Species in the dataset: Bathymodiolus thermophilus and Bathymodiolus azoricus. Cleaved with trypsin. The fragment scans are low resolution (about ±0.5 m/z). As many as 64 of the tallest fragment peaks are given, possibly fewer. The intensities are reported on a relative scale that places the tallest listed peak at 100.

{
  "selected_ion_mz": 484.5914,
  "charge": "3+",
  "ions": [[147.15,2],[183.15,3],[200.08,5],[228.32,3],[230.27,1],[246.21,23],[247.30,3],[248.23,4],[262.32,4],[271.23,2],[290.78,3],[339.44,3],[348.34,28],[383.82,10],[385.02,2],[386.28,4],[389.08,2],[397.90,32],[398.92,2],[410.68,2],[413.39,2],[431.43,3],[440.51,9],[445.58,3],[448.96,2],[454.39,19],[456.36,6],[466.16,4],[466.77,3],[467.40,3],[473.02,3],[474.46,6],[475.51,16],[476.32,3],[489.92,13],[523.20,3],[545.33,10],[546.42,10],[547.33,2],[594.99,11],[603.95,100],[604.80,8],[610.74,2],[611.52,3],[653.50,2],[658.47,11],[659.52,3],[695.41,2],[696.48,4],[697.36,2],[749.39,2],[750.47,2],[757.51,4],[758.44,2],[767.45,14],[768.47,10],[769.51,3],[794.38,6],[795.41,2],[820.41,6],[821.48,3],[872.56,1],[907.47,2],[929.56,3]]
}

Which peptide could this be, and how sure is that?
RNDHGDVIALDVK (confidence 99%)

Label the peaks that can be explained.
147.15,y1
246.21,y2
271.23,b2
290.78,b5(2+)
348.34,b6(2+)
386.28,b3
397.90,b7(2+)
454.39,b8(2+)
474.46,y4
489.92,b9(2+)
523.20,b4
545.33,y5
546.42,b10(2+)
594.99,b11-18(2+)
603.95,b11(2+)
658.47,y6
659.52,y6 13C
695.41,b6
757.51,y7
758.44,y7 13C
794.38,b7
795.41,b7 13C
872.56,y8
907.47,b8
929.56,y9

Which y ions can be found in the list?
y1, y2, y4, y5, y6, y7, y8 and y9.

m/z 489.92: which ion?
At m/z 489.92 the ion is b9(2+), which denotes the first 9 residues (RNDHGDVIA), charge 2+.

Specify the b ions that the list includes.
b2, b3, b4, b5, b6, b7, b8, b9, b10 and b11.